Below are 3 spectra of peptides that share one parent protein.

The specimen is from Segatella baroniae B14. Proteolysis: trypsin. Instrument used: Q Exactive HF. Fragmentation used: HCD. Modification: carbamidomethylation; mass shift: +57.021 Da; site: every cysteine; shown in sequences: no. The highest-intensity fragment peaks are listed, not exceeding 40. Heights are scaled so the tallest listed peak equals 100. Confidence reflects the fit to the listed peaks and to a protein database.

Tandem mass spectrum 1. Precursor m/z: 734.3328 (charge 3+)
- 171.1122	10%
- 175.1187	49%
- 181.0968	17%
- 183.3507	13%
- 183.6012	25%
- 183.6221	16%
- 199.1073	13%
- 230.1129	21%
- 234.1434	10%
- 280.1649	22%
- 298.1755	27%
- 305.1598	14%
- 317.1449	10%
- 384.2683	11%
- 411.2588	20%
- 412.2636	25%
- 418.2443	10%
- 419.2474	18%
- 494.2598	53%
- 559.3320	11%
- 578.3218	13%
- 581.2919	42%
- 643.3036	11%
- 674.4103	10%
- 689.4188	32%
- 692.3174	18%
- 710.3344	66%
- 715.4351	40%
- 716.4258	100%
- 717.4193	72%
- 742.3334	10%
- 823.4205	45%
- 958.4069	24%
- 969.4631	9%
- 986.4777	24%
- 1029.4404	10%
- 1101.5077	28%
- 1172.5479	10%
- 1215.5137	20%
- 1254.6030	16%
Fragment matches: b2 = 171.1122 | y3++ = 199.1073 | internal ATG = 230.1129 | y2 = 234.1434 | y4 = 494.2598 | y5 = 581.2919 | b7 = 643.3036 | y6-H2O = 692.3174 | y6 = 710.3344 | y7 = 823.4205 | b10 = 958.4069 | y8-NH3 = 969.4631 | y8 = 986.4777 | b11 = 1029.4404 | y9 = 1101.5077 | y10 = 1172.5479 | b13 = 1215.5137
Possible identities: {"VATGQGEAEDAADYIESPYSK": "99%"}

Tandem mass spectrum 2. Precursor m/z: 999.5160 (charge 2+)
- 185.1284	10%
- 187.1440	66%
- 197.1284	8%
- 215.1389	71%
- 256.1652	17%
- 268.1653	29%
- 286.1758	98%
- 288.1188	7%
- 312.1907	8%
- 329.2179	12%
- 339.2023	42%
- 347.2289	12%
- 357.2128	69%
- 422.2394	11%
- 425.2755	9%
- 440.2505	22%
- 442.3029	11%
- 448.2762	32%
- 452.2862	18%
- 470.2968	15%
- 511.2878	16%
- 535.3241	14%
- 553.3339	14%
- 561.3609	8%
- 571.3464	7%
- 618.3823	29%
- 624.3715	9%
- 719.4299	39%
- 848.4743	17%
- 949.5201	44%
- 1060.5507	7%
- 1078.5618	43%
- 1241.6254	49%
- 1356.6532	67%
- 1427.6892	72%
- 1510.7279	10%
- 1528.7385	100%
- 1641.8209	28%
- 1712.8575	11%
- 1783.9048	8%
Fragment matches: internal LA = 185.1284 | a2 = 187.1440 | b2-H2O = 197.1284 | b2 = 215.1389 | internal LAA = 256.1652 | b3-H2O = 268.1653 | b3 = 286.1758 | internal TAD = 288.1188 | y3-H2O = 329.2179 | b4-H2O = 339.2023 | y3 = 347.2289 | b4 = 357.2128 | a5 = 442.3029 | y4 = 448.2762 | b5-H2O = 452.2862 | b5 = 470.2968 | b6-H2O = 553.3339 | y5 = 561.3609 | b6 = 571.3464 | y6 = 618.3823 | b7-H2O = 624.3715 | y7 = 719.4299 | y8 = 848.4743 | y9 = 949.5201 | y10-H2O = 1060.5507 | y10 = 1078.5618 | y11 = 1241.6254 | y12 = 1356.6532 | y13 = 1427.6892 | y14-H2O = 1510.7279 | y14 = 1528.7385 | y15 = 1641.8209 | y16 = 1712.8575 | y17 = 1783.9048
Possible identities: {"TLAALTADYETETGLTTVK": "99%"}

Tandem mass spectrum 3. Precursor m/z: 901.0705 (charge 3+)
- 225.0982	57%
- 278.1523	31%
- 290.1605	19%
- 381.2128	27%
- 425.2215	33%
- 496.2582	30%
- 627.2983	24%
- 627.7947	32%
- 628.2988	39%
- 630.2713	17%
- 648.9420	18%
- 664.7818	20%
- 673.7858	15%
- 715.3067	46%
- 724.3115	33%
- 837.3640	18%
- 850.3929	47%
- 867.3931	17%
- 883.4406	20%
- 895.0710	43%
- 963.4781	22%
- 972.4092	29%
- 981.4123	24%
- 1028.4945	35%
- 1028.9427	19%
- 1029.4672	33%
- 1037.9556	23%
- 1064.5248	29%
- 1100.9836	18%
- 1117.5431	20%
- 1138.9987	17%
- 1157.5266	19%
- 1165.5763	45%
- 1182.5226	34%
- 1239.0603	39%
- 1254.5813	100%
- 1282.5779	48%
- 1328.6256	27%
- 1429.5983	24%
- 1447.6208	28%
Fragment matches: b2 = 225.0982 | y2 = 278.1523 | y3 = 425.2215 | y4 = 496.2582 | y5 = 627.2983 | y11++ = 627.7947 | y11++ isotope = 628.2988 | b11++ = 630.2713 | b12-H2O++ = 664.7818 | b12++ = 673.7858 | b13-H2O++ = 715.3067 | b13++ = 724.3115 | b15++ = 837.3640 | parent-H2O+++ = 895.0710 | b18-H2O++ = 972.4092 | b18++ = 981.4123 | y9 = 1028.4945 | b19-H2O++ = 1028.9427 | b19++ = 1037.9556 | y20++ = 1100.9836 | b21++ = 1138.9987 | y10 = 1157.5266 | y21++ = 1182.5226 | y22++ = 1239.0603 | y11 = 1254.5813 | y23++ = 1282.5779 | b13-H2O = 1429.5983 | b13 = 1447.6208
Possible identities: {"HSLYGNRDDNSSTPESNSLMAFMK": "99%"}

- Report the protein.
  Putative lipoprotein (PBR_0668, D8DZR1).

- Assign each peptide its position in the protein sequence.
  TLAALTADYETETGLTTVK (183-201), VATGQGEAEDAADYIESPYSK (309-329), HSLYGNRDDNSSTPESNSLMAFMK (344-367).

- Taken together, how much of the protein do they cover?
  Residue count: 64 covered of 434 total (15%).